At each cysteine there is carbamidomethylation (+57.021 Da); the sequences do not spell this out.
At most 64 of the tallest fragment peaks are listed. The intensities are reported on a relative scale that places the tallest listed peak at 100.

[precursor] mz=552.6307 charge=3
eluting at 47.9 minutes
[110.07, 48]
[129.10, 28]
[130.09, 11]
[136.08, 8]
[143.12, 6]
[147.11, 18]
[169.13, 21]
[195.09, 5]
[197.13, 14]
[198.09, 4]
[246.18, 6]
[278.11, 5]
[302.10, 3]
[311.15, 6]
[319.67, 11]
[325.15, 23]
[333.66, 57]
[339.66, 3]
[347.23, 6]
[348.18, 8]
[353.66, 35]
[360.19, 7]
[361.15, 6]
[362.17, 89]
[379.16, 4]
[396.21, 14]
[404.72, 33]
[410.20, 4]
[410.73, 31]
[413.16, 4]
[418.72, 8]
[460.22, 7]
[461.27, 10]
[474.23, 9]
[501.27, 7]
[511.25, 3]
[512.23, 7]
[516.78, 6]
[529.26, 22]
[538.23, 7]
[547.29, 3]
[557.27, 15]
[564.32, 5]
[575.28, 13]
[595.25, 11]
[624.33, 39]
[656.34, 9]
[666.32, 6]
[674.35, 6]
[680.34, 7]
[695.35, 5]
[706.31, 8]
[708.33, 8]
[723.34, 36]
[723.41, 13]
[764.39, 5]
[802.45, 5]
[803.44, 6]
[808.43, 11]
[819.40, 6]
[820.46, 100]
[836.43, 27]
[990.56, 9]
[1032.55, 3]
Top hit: KGDEVHGIPVYNTVK [99%]
Calculated monoisotopic mass: 1654.8679 Da
Protein: Succinate--CoA ligase subunit alpha (GQ588_06380, A0A857DI40)
Position in protein: 44-58
Protein's organism: Dehalobacter restrictus
Stretches of unproven order: G2-V5
Annotated peaks: imm. H 110.07; y_1-H2O 129.10; y_1-NH3 130.09; imm. Y 136.08; y_1 147.11; internal PV-CO 169.13; internal HG 195.09; internal PV 197.13; y_2 246.18; internal YN 278.11; internal GDE 302.10; b_6-NH3++ 325.15; b_6++ 333.66; y_3 347.23; b_7-NH3++ 353.66; internal PVY 360.19; internal YNT-H2O 361.15; b_7++ 362.17; internal YNT 379.16; b_8-NH3++ 410.20; y_7++ 410.73; b_4-NH3 413.16; b_8++ 418.72; y_4 461.27; internal PVYN 474.23; a_5 501.27; b_5-H2O 511.25; b_5-NH3 512.23; b_10++ 516.78; b_5 529.26; y_10++ 564.32; internal PVYNT 575.28; y_5 624.33; b_6 666.32; internal PVYNTV 674.35; a_7 695.35; b_7-NH3 706.31; b_7 723.34; y_6 723.41; y_14++ 764.39; y_7-H2O 802.45; a_8 808.43; b_8-NH3 819.40; y_7 820.46; b_8 836.43; y_9 990.56; b_10 1032.55

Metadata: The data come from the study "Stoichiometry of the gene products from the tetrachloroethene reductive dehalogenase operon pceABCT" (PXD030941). The analysed material came from Dehalobacter restrictus. Proteins were digested with trypsin. Mass spectrometer: Orbitrap Exploris 480. Fragmentation method: HCD.